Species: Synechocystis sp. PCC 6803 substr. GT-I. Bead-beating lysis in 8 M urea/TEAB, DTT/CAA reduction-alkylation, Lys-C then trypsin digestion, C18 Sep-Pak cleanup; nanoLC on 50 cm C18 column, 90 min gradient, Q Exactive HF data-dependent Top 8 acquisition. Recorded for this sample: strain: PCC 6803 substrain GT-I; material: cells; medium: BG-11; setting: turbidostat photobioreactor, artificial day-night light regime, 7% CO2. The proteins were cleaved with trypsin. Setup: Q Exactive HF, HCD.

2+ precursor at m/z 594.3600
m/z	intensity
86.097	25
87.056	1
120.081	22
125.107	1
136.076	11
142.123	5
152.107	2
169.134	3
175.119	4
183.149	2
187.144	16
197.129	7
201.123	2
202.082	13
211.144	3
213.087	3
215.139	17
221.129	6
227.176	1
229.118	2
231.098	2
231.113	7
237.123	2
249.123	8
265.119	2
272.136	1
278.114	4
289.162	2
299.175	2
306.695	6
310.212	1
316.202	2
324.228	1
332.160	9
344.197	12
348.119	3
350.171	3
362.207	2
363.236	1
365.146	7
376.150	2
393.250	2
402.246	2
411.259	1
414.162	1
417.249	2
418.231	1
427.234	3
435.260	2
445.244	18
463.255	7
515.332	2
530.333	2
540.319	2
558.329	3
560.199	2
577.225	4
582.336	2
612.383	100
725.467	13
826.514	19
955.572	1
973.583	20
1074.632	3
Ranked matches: {"LTFTIPLINR": "99%"}
Modified residues: none | Calculated monoisotopic mass: 1186.7074 Da | Error: -1.6 ppm | Share of listed intensity explained: 79% | Backbone bonds with an ion: 9 of 9 | Protein: 6-phosphogluconolactonase (pgl, P74618) | Residues: 176-185 | Measured neutral mass: 1186.705 Da | Residues the ladder does not order: none
Assigned peaks:
  175.119 y1+ +R
  289.162 y2+ +N
  402.246 y3+ +I
  515.332 y4+ +L
  612.383 y5+ +P
  306.695 y5++
  725.467 y6+ +I
  363.236 y6++
  826.514 y7+ +T
  973.583 y8+ +F
  1074.632 y9+ +T
  215.139 b2+ +LT
  362.207 b3+ +F
  463.255 b4+ +T
  272.136 y2-NH3+
  955.572 y8-H2O+
  197.129 b2-H2O+
  344.197 b3-H2O+
  445.244 b4-H2O+
  558.329 b5-H2O+
  187.144 a2+
  435.260 a4+
  183.149 IP-CO internal
  211.144 IP internal
  221.129 TF-CO internal
  227.176 LI internal
  231.113 TF-H2O internal
  249.123 TF internal
  324.228 IPL internal
  332.160 TFT-H2O internal
  350.171 TFT internal
  86.097 imm(L/I)
  87.056 imm(N)
  120.081 imm(F)